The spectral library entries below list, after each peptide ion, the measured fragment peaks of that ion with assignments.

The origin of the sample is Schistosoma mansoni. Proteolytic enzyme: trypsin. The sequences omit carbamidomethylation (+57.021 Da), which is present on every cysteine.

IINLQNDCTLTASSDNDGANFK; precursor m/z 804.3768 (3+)
173.091	8	internal TA
181.061	2	?
183.113	4	?
187.145	9	internal TL-CO
197.129	10	internal TL-H2O
199.180	73	a2
200.139	10	internal IN-CO
215.140	4	internal TL
227.175	43	b2
228.134	20	internal IN
230.078	8	internal ND
234.123	2	?
242.114	2	internal TAS-H2O
242.150	3	internal LQ
244.092	2	internal DGA
260.124	2	internal TAS
288.340	3	?
294.181	18	y2
296.195	2	?
298.177	10	?
299.100	3	?
302.135	2	?
303.525	3	?
313.114	2	?
340.126	2	?
341.110	10	?
341.218	71	b3
356.194	14	internal NLQ
357.161	2	?
358.135	13	internal QND
369.179	3	?
382.136	4	?
390.108	3	internal NDC
391.198	8	y3-NH3
394.063	4	?
394.093	2	?
400.148	4	?
408.224	21	y3
410.130	4	?
426.309	7	a4
440.218	3	?
444.283	3	?
454.302	19	b4
469.277	7	internal INLQ
471.222	4	internal LQND
473.146	3	?
479.262	11	y4
481.204	2	?
482.252	3	?
485.211	5	?
488.180	3	?
493.169	4	?
519.259	4	y5-NH3
525.166	2	?
536.283	86	y5
565.332	3	b5-NH3
582.361	21	b5
585.264	10	?
602.219	3	?
605.304	7	?
634.290	4	y6-NH3
651.309	45	y6
679.378	3	b6-NH3
684.989	2	?
687.279	3	?
696.404	4	b6
698.350	3	?
705.293	2	?
731.308	3	?
748.330	5	y7-NH3
765.353	59	y7
794.401	5	b7-NH3
811.431	14	b7
815.333	4	?
816.325	6	?
846.339	3	?
862.360	4	?
863.356	7	y8-NH3
873.031	3	?
880.375	43	y8
925.379	3	?
942.406	4	?
950.393	3	y9-NH3
954.438	4	b8-NH3
959.419	4	?
966.006	3	?
967.412	68	y9
971.463	3	b8
1036.434	8	y10-H2O
1037.429	19	?
1054.440	100	y10
1056.476	13	?
1072.516	27	b9
1107.466	8	y11-H2O
1125.481	57	y11
1208.521	7	y12-H2O
1226.534	55	y12
1228.525	9	?
1576.371	34	?
1759.500	5	?
Estimated probability: 99%

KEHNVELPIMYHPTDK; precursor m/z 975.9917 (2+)
136.073	8	imm(Y)
138.055	8	?
147.113	19	y1
158.092	7	?
168.065	5	?
173.128	4	?
175.119	47	?
183.149	6	?
197.128	5	?
199.108	6	?
200.140	5	?
201.123	5	?
204.086	13	?
213.086	5	?
214.118	4	?
228.133	6	?
229.117	4	?
235.119	8	?
240.134	8	b2-H2O
249.097	5	?
252.109	12	?
255.144	32	?
258.144	6	b2
262.139	13	y2
267.108	9	?
272.172	26	?
287.136	4	?
288.202	85	?
301.126	5	?
314.133	5	internal PTD
342.184	8	internal PIM
343.207	69	?
345.177	5	y3-H2O
346.139	13	?
355.198	4	?
359.118	5	?
363.188	5	y3
371.143	4	?
373.169	4	?
377.190	4	b3-H2O
395.202	11	b3
414.271	9	?
421.278	6	?
441.203	8	?
442.231	12	y4-H2O
458.237	38	?
460.239	84	y4
464.229	4	?
480.220	10	internal EHNV
486.184	8	?
492.219	10	b4-NH3
502.299	7	?
515.285	6	?
544.296	4	?
579.286	21	y5-H2O
593.314	7	?
597.295	8	y5
608.312	7	b5
614.312	7	?
631.264	4	?
642.309	19	internal PIMYH
737.354	9	b6
754.484	6	?
760.325	100	?
760.626	8	?
775.959	6	?
776.322	47	?
781.374	7	?
808.684	8	?
812.229	8	?
814.425	6	?
819.615	8	?
822.451	9	?
823.757	7	?
843.410	22	?
850.438	19	b7
851.455	9	?
863.548	15	?
904.463	10	?
914.450	19	?
916.693	8	?
937.656	7	?
958.455	7	?
959.475	8	?
966.636	9	?
978.462	7	?
1061.599	8	?
1067.617	6	?
1076.517	10	?
1101.546	37	y9
1169.553	8	?
1192.627	7	?
1195.583	8	?
1215.617	11	?
1326.665	9	?
1344.648	12	?
1461.771	8	?
1462.760	10	?
1463.727	11	?
1557.781	10	?
Estimated probability: 99%

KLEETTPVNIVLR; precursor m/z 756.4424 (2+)
110.071	25	?
120.081	32	?
129.102	80	?
130.087	8	?
133.043	4	?
136.075	18	?
143.118	16	?
147.112	11	?
169.133	2	internal PV-CO
175.119	22	y1
185.092	2	?
185.165	2	?
197.129	4	internal PV
197.165	9	?
199.933	10	?
207.113	3	?
212.103	4	?
213.087	3	internal ET-H2O
213.123	3	?
224.176	4	b2-H2O
225.160	3	b2-NH3
231.098	2	internal ET
234.145	6	?
241.082	2	internal EE-H2O
242.186	7	b2
243.134	4	internal LE
244.093	3	?
252.109	2	?
257.124	4	?
258.145	3	?
259.092	4	internal EE
261.156	12	?
264.801	1	?
268.906	2	?
282.248	2	?
288.203	4	y2
288.361	2	?
300.136	2	?
315.177	3	?
317.058	2	?
317.176	9	?
321.352	2	?
325.223	3	?
328.130	3	?
329.435	2	?
346.141	2	?
353.219	11	b3-H2O
357.250	5	?
359.203	3	?
362.182	3	?
369.249	4	?
371.167	8	?
371.228	8	b3
382.247	2	?
387.270	3	y3
389.183	2	?
397.207	3	?
402.172	2	?
403.139	3	?
416.299	2	?
475.163	2	?
488.246	4	?
500.273	5	b4
501.219	2	?
512.236	3	?
538.293	2	?
550.482	2	?
614.401	5	y5
653.044	2	?
666.347	3	?
684.357	3	b6-H2O
700.325	8	?
706.311	3	?
795.344	3	?
810.519	98	y7
848.391	6	?
911.567	35	y8
959.421	3	?
966.267	3	?
977.430	6	?
1012.615	59	y9
1030.470	3	?
1123.643	5	y10-H2O
1141.656	60	y10
1149.512	3	?
1252.677	4	?
1270.697	100	y11
1290.003	4	?
1383.783	58	y12
Estimated probability: 99%

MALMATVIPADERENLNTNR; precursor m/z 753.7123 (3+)
155.082	3	?
157.133	5	internal AL-CO
169.097	3	internal PA
169.134	21	?
173.128	9	internal TV-CO
175.090	41	a2
175.119	17	y1
184.073	4	?
185.128	3	internal AL
196.145	6	?
197.129	18	?
201.123	13	internal TV
203.085	86	b2
212.104	3	?
214.155	16	?
217.137	11	internal LM-CO
224.140	3	?
225.124	7	?
244.093	6	internal EN
245.132	7	internal LM
254.150	15	internal ATV-H2O
271.148	7	?
272.160	3	internal ATV
274.122	8	?
285.134	6	?
286.122	7	internal MAT-H2O
301.188	7	?
304.132	5	internal MAT
316.169	79	b3
329.182	3	internal LNT
334.124	4	?
340.150	5	?
342.185	5	?
354.185	4	?
359.211	3	?
371.212	6	?
385.191	5	?
387.205	4	internal ALMA
398.721	3	?
398.769	8	?
398.799	13	?
398.835	5	?
398.888	5	?
409.173	7	?
426.197	3	?
427.181	3	?
444.059	11	?
450.482	3	?
461.235	4	?
498.275	6	?
503.132	6	?
504.253	5	y4
539.375	3	?
548.641	3	?
569.312	4	?
576.277	6	?
610.292	4	?
647.315	7	?
681.759	3	?
690.318	4	?
704.738	4	?
706.350	7	?
708.350	4	?
711.329	5	?
731.382	4	y6
748.363	29	?
771.387	17	y13^2
792.399	5	?
860.423	8	y7
861.443	5	?
871.947	13	?
898.453	9	y16-NH3^2
920.486	6	?
962.498	27	?
972.483	10	y17^2
1018.520	4	?
1039.474	5	?
1062.568	6	?
1145.564	25	y9
1149.595	5	?
1245.576	5	?
1264.635	27	?
1272.589	6	?
1368.641	13	?
1381.203	5	?
1400.744	7	?
1411.654	65	y12-NH3
1428.669	45	?
1468.069	6	?
1521.938	8	?
1594.966	7	?
1595.173	18	?
1595.486	21	?
1640.834	23	y14
1741.882	34	y15
1812.920	100	y16
1891.428	5	?
1943.958	49	y17
1953.944	6	b18-NH3
2276.382	9	?
Estimated probability: 99%

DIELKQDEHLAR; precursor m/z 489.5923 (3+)
101.070	3	imm(Q)
110.072	13	imm(H)
112.087	2	imm(R-NH3)
112.633	1	?
116.071	4	?
120.081	25	?
129.066	1	?
129.102	51	?
130.086	3	?
133.061	1	?
136.075	4	?
141.102	6	?
146.060	1	?
147.113	4	?
156.102	6	?
158.092	3	y1-NH3
158.100	2	?
161.092	1	?
173.128	2	?
175.119	24	y1
183.113	6	?
184.096	2	?
189.087	1	?
191.117	1	?
197.129	3	?
201.123	100	a2
202.082	4	?
203.121	12	?
205.097	2	?
215.139	11	internal IE-CO
221.103	1	?
222.123	1	?
229.118	14	b2
231.113	2	?
234.144	1	?
242.186	3	internal LK
243.133	4	internal IE
244.165	1	?
246.156	15	y2
246.181	1	?
248.160	1	?
249.097	4	internal EH-H2O
255.144	3	?
267.109	1	internal EH
271.176	3	?
276.134	2	?
303.503	1	?
304.167	1	y5-H2O^2
317.326	1	?
343.208	4	?
358.160	6	b3
359.239	19	y3
370.243	1	internal LKQ
372.187	1	internal KQD
401.051	4	?
401.080	1	?
413.975	1	?
458.234	5	?
472.278	2	?
475.261	1	?
496.299	13	y4
498.764	3	y8^2
507.588	1	?
559.321	1	?
561.324	2	?
573.260	1	?
585.368	2	?
596.303	1	?
607.328	2	y5-H2O
611.315	1	?
614.311	2	?
625.340	18	y5
630.281	5	?
631.287	11	?
649.334	2	?
676.355	1	?
694.311	1	?
701.318	6	?
702.323	13	?
719.328	1	?
740.368	33	y6
747.415	7	?
762.419	2	?
788.430	2	?
828.376	1	?
842.421	2	b7
850.415	7	y7-H2O
851.399	11	y7-NH3
868.427	47	y7
957.675	1	?
996.515	6	y8
1255.175	2	?
1334.225	2	?
Estimated probability: 99%

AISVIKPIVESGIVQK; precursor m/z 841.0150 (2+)
120.081	30	?
129.102	85	y1-H2O
130.086	20	y1-NH3
136.076	36	?
147.113	26	y1
157.133	46	a2
159.113	12	?
171.113	7	?
173.128	21	?
175.119	40	?
183.113	10	?
183.149	14	?
185.128	55	b2
187.107	11	?
199.181	8	?
201.123	45	?
211.144	21	?
215.139	9	?
217.133	8	?
228.134	13	?
229.118	30	?
239.150	7	?
240.134	13	?
242.149	8	?
242.186	20	?
243.131	9	?
244.093	6	?
245.128	13	?
254.149	64	b3-H2O
257.160	17	y2-H2O
258.144	46	y2-NH3
272.159	47	b3
275.171	14	y2
282.180	8	internal ISV-H2O
300.157	8	?
300.191	8	internal ISV
304.159	13	?
308.197	6	?
310.176	10	?
310.213	12	internal PIV
314.172	4	?
315.176	13	?
325.223	22	?
339.201	4	?
341.181	4	?
343.236	13	a4
348.156	11	?
353.218	89	b4-H2O
357.212	7	y3-NH3
362.206	24	?
369.175	12	?
371.229	39	b4
374.240	19	y3
387.132	5	?
387.185	7	internal ESGI
433.206	9	?
439.256	18	internal PIVE
468.247	7	?
484.311	6	b5
486.257	11	?
526.291	5	?
532.276	4	?
544.344	9	y5
565.293	7	?
567.350	5	?
583.307	30	internal PIVESG
585.320	4	?
614.351	4	y6-NH3
631.376	18	y6
633.319	12	?
668.401	13	?
678.374	5	?
696.386	36	?
711.401	7	?
746.402	11	?
760.430	12	y7
795.466	17	?
811.400	5	?
824.494	16	?
859.490	12	y8
875.444	19	?
923.549	11	?
940.437	12	?
1004.486	5	?
1005.489	17	?
1052.603	7	y10-NH3
1069.628	100	y10
1075.526	8	?
1076.526	26	?
1110.542	13	?
1158.562	13	?
1181.573	10	?
1194.707	11	b12
1197.722	38	y11
1227.563	5	?
1236.639	10	?
1288.612	9	?
1289.599	6	?
1310.799	15	y12
2098.955	17	?
Estimated probability: 99%